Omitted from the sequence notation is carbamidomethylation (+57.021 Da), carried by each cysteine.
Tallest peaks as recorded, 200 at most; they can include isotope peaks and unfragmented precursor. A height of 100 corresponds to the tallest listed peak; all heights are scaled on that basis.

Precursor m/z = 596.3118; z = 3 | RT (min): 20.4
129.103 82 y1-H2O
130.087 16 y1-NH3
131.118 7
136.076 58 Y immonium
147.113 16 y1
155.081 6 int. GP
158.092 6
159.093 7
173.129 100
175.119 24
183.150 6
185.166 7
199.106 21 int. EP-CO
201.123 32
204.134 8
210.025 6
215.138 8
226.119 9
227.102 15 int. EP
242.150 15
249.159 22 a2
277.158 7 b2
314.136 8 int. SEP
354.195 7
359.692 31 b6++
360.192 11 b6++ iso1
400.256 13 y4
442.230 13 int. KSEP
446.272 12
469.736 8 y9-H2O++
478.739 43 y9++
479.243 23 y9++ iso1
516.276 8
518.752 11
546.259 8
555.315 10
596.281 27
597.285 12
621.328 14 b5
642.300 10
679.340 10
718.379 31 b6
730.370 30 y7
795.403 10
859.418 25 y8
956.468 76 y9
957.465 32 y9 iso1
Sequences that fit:
#1 YLKSEPIPESNEGPVK	99%
Mods: none
Molecular formula: C80H127N19O27
Error: -0.7 ppm
Intensity explained: 62%
Backbone bonds with an ion: 8 of 15
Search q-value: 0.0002
From protein: Protein disulfide-isomerase A3 (Pdia3, P27773)
Location: 364-379
Taxon: Mus musculus

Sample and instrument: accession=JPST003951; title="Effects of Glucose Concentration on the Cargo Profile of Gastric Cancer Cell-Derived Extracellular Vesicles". The sample material stems from Mus musculus. The study asks how glucose availability shapes the cargo of extracellular vesicles released by gastric cancer cells. GAN-KP mouse gastric cancer cells were cultured in normal glucose, high glucose or long-term high glucose (a model of chronic diabetes), and EVs from the conditioned media were profiled by proteomics and transcriptomics. Conditions of this sample: strain: GAN-KP gastric cancer cells; material: extracellular vesicles from conditioned medium. Proteolytic enzyme: trypsin. These spectra were measured on Q Exactive.